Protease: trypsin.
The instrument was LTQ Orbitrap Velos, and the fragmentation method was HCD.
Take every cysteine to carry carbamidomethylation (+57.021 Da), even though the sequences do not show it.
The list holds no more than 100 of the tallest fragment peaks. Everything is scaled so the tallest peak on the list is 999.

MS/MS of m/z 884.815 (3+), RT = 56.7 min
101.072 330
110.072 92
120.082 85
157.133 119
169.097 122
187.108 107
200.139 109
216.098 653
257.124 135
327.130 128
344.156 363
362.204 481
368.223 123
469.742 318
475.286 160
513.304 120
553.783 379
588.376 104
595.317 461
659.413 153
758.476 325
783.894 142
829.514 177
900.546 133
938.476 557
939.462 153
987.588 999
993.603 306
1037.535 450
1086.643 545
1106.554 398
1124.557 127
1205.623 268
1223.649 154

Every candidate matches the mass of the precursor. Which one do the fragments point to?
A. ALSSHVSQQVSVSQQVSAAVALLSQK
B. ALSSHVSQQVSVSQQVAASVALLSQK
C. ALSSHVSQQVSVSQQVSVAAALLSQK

ALSSHVSQQVSVSQQVSAAVALLSQK (A). How many b and y ions match? 16 for A, 14 for B and 14 for C.

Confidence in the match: 99%
Assignments: y3 at 362.204 | y4 at 475.286 | y5 at 588.376 | y6 at 659.413 | y7 at 758.476 | y8 at 829.514 | y9 at 900.546 | y10 at 987.588 | y11 at 1086.643 | b6 at 595.317 | b9 at 938.476 | b9++ at 469.742 | b10 at 1037.535 | b11 at 1124.557 | b12 at 1223.649 | b15++ at 783.894 | b11-H2O at 1106.554 | b11-H2O++ at 553.783 | b12-H2O at 1205.623 | b19-NH3++ at 939.462 | a2 at 157.133 | VS-H2O internal at 169.097 | VS internal at 187.108 | SQ internal at 216.098 | QQ internal at 257.124 | SQQ internal at 344.156 | Imm-Q at 101.072 | Imm-H at 110.072